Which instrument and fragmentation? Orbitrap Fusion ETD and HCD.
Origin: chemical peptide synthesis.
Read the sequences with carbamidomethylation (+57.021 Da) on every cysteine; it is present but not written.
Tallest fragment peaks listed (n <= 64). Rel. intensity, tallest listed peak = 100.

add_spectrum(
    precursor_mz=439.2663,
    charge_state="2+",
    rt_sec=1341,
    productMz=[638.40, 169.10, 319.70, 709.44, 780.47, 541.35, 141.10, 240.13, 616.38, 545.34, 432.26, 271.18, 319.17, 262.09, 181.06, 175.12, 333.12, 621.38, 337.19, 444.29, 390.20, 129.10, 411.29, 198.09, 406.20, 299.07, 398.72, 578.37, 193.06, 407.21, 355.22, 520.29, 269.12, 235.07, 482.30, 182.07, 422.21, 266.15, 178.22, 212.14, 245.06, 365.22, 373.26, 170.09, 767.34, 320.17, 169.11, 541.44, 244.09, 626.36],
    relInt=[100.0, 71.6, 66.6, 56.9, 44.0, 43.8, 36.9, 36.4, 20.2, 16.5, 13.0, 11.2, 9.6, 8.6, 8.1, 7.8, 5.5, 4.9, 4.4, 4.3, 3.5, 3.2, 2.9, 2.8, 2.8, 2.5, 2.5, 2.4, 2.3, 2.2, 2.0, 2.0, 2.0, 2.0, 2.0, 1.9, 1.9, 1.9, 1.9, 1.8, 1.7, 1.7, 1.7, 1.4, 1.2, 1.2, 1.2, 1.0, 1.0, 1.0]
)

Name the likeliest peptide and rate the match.
PAAPPAVVR
Chance of being right: 0.99

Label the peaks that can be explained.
[(141.10, "a2"), (169.10, "b2"), (175.12, "y1"), (212.14, "a3"), (240.13, "b3"), (266.15, "internal-APP"), (271.18, "y5^2+"), (319.17, "b4-H2O"), (319.70, "y6^2+"), (337.19, "b4"), (355.22, "y7^2+"), (365.22, "internal-PPAV"), (373.26, "y3"), (444.29, "y4"), (541.35, "y5"), (621.38, "y6-NH3"), (638.40, "y6"), (709.44, "y7"), (780.47, "y8")]

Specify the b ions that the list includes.
b2, b3 and b4.

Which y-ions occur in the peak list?
y1, y3, y4, y5, y6, y7 and y8.

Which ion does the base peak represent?
The peak at m/z 638.40 is the ion y6, which here means the last 6 residues (PPAVVR), charge 1+.